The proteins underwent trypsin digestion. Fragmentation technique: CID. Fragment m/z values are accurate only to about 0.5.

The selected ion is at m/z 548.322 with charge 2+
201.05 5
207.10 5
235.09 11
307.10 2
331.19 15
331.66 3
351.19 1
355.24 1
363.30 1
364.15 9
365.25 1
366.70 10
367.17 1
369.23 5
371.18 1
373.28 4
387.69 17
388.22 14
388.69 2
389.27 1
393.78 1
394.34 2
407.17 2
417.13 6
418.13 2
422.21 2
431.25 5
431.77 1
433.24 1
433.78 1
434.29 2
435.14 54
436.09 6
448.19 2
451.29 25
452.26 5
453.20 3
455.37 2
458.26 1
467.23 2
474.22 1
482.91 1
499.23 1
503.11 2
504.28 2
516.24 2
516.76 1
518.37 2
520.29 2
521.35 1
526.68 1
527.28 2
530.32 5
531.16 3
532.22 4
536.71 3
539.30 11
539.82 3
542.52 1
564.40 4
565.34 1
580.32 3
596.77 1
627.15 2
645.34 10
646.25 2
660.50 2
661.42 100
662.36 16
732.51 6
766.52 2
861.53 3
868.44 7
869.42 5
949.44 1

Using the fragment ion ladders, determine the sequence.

Precursor neutral mass is 1094.629 Da (m/z 548.322, charge state 2+).

The y-ion series, read from the C-terminus, with a start of 19.018 (water plus a proton):
y1 451.29: +432.27 = K(+304.21)
y2 564.40: +113.11 = L/I
y3 661.42: +97.02 = P
y4 732.51: +71.09 = A
y5 861.53: +129.02 = E
Spacing between the final y ion and MH+: 234.11 = a gap that fits A + Y, or F + S, or H + P, or M(+15.99) + S (order open)

We read the b series from the N-terminus, starting from a proton (1.007):
b2 235.09: +234.08 = a gap that fits A + Y, or F + S, or H + P, or M(+15.99) + S (order open)
b3 364.15: +129.06 = E
b4 435.14: +70.99 = A
b5 532.22: +97.08 = P
b6 645.34: +113.12 = L/I
MH+ minus water minus the last b ion: 432.29 = K(+304.21)

Partial sequence: [gap 234.08]EAPLK[TMTpro]. L = Leu or Ile.

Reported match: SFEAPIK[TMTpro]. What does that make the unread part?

234.08: SF, 234.100 by calculation
The whole peptide comes to 1094.630 Da, against 1094.629 measured.

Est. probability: 98%
Labelled peaks:
451.29,y1 +K[TMTpro]
564.40,y2 +I
661.42,y3 +P
732.51,y4 +A
366.70,y4^2
861.53,y5 +E
431.25,y5^2
235.09,b2 +SF
364.15,b3 +E
435.14,b4 +A
532.22,b5 +P
645.34,b6 +I
417.13,b4-18
207.10,a2
539.30,parent-18^2
365.25,b3 iso1
418.13,b4-18 iso1
436.09,b4 iso1
452.26,y1 iso1
565.34,y2 iso1
646.25,b6 iso1
662.36,y3 iso1